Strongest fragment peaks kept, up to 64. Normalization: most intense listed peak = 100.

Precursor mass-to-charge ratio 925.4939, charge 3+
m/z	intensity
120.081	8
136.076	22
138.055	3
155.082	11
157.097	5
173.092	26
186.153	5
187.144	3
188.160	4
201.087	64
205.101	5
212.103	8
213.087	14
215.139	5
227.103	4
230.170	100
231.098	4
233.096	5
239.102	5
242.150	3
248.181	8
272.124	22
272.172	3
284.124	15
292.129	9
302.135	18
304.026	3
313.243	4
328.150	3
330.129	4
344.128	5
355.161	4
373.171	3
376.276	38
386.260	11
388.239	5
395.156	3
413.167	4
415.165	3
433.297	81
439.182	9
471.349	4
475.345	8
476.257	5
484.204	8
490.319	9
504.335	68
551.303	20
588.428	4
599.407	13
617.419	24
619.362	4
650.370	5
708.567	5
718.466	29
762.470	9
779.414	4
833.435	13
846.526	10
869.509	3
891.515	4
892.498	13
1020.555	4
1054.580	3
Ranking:
1) AEAETMYQIK[+229.1629]YEELQTLAGK[+229.1629] (confidence 90%)
Theoretical neutral mass: 2773.4614 Da
Error: -0.5 ppm
Explained intensity: 74%
Cleavages seen: 9 of 19
Protein's organism: Mus musculus
Residues the ladder does not order: A1-E2, E4-I9, K10-L14
Explained peaks: 136.076 -> imm(Y), 173.092 -> a2+, 187.144 -> int. TL-CO, 201.087 -> b2+, 205.101 -> int. TM-CO, 213.087 -> int. ET-H2O, 215.139 -> int. TL, 230.170 -> cleaved tag, 231.098 -> int. ET, 233.096 -> int. TM, 242.150 -> int. QI, 272.124 -> b3+, 284.124 -> int. AET-H2O, 292.129 -> int. YQ, 302.135 -> int. AET, 330.129 -> int. EAE, 376.276 -> y1+, 433.297 -> y2+, 471.349 -> int. IK[+229.1629], 484.204 -> b5-H2O+, 504.335 -> y3+, 599.407 -> y4-H2O+, 617.419 -> y4+, 650.370 -> int. K[+229.1629]YE, 718.466 -> y5+, 762.470 -> int. YQIK[+229.1629], 779.414 -> int. K[+229.1629]YEE, 846.526 -> y6+, 869.509 -> y11++

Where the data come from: Sample origin: Mus musculus. The sample: material: liver. The protease here was trypsin. Spectrometer: Q Exactive HF.